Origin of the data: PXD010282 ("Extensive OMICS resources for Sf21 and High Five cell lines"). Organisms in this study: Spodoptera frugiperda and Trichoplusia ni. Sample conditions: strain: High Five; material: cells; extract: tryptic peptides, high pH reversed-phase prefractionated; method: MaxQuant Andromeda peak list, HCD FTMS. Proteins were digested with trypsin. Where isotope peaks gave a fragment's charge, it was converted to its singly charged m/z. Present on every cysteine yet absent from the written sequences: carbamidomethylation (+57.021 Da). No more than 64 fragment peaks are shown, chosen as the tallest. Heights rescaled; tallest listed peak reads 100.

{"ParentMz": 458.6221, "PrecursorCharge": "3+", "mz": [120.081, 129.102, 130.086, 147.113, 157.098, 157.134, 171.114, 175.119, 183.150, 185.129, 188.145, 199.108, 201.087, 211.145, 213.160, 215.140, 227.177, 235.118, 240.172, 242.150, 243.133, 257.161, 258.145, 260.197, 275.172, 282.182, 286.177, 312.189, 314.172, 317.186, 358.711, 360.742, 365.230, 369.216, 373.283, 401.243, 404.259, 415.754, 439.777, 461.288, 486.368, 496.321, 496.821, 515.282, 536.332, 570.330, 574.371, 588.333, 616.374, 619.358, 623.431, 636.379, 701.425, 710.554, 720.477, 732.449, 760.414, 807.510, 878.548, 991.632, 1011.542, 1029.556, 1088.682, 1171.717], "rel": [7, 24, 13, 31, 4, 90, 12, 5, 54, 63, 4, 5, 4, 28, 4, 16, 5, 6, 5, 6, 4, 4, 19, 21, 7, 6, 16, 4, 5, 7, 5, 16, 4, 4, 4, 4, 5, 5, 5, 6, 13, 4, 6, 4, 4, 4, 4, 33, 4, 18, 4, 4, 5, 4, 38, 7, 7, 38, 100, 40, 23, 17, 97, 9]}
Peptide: ALTPLASPHLILK
Confidence: very strong
Calculated monoisotopic mass: 1372.8442 Da
Mass error: +0.2 ppm
Matched intensity: 76%
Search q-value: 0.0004
Neutral mass: 1372.844 Da
Termini: one end was not made by the enzyme
Annotation: 147.113 y(1); 260.197 y(2); 373.283 y(3); 486.368 y(4); 623.431 y(5); 720.477 y(6); 360.742 y(6)(2+); 807.510 y(7); 404.259 y(7)(2+); 878.548 y(8); 439.777 y(8)(2+); 991.632 y(9); 1088.682 y(10); 185.129 b(2); 286.177 b(3); 129.102 y(1)-H2O; 130.086 y(1)-NH3; 536.332 y(10)-NH3(2+); 1171.717 y(11)-H2O; 157.134 a(2); 171.114 int(TP-CO); 183.150 int(PL-CO); 199.108 int(TP); 211.145 int(PL); 215.140 int(LT); 227.177 int(LI); 235.118 int(PH); 282.182 int(PLA); 369.216 int(PLAS); 461.288 int(PHLI); 574.371 int(PHLIL)